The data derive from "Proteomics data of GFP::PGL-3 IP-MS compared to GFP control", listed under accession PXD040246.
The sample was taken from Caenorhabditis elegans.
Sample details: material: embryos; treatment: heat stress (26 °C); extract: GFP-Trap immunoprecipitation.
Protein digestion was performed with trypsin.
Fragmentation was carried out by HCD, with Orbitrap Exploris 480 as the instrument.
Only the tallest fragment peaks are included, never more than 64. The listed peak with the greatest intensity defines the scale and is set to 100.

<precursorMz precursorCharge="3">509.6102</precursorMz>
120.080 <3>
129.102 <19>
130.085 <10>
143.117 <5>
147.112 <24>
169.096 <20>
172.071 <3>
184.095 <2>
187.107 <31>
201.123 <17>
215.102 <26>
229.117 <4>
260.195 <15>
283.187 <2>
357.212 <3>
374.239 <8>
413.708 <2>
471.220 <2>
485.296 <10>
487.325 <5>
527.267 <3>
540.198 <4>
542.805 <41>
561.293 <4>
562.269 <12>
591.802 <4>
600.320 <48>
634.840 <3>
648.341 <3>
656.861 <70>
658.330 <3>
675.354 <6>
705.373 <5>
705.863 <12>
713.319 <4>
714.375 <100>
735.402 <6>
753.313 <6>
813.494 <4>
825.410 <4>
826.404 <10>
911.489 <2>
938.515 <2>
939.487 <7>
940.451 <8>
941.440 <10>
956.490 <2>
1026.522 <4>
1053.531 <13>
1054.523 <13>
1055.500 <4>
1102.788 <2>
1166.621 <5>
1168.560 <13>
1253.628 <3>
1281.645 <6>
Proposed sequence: VDIDDRPTQLNLK (0.99)
Molecular formula: C65H111N19O23 | Monoisotopic mass: 1525.8100 Da | Mass error: -0.8 ppm | Explained intensity: 69% | Bonds covered: 9 of 12 | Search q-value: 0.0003 | Protein match: Ubiquitin fusion degradation protein 3 homolog (ufd-3, G5EES6) | Location: 364-376 | Species: Caenorhabditis elegans
Interpreted peaks: 147.112 y1+, 260.195 y2+, 374.239 y3+, 487.325 y4+, 485.296 y8++, 542.805 y9++, 600.320 y10++, 656.861 y11++, 714.375 y12++, 215.102 b2+, 129.102 y1-H2O+, 130.085 y1-NH3+, 357.212 y3-NH3+, 591.802 y10-NH3++, 705.373 y12-H2O++, 705.863 y12-NH3++, 187.107 a2+, 201.123 int DI-CO, 229.117 int DI